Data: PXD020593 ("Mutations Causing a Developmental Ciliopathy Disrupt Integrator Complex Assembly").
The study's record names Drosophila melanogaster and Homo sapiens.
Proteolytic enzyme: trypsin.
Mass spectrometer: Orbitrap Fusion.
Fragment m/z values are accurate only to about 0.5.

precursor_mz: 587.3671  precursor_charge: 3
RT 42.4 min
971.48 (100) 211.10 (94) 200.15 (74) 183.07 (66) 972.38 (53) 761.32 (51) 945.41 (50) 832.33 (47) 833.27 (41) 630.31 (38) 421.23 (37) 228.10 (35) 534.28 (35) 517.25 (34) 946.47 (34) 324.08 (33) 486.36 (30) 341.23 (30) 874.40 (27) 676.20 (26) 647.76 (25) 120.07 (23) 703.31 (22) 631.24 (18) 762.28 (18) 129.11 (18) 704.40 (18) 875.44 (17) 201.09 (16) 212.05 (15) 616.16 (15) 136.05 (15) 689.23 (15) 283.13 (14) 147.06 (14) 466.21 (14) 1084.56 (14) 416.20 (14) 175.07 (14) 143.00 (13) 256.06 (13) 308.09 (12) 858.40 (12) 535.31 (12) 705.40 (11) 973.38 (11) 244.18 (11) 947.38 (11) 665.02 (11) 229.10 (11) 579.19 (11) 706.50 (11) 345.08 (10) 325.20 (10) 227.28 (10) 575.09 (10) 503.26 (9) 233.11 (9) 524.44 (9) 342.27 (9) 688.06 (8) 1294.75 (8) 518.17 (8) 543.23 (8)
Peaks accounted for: y1 at 175.07, y3 at 416.20, y4 at 517.25, y5 at 630.31, y6 at 761.32, y7 at 874.40, y8 at 971.48, y8^2 at 486.36, y9 at 1084.56, y9^2 at 543.23, y11 at 1294.75, y11^2 at 647.76, b2 at 143.00, b3 at 256.06, b5 at 466.21, a3 at 228.10, y4 iso1 at 518.17, y5 iso1 at 631.24, y6 iso1 at 762.28, y7 iso1 at 875.44, y8 iso1 at 972.38
Sequences that fit:
  AAIPLPLLPLMLTQLR | very high, 99%
Modified residues: none
Chemical formula: C83H146N20O19S
Share of listed intensity explained: 37%
Cleavages seen: 11 of 15
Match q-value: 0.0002
From protein: Fanconi anemia group D2 protein homolog (Fancd2, Q8MYL1)
Residues: 212-227
Taxon: Drosophila melanogaster
Observed mass: 1759.079 Da
Order not fixed by the main ion series: P4-L5, P6-L7, Q14-L15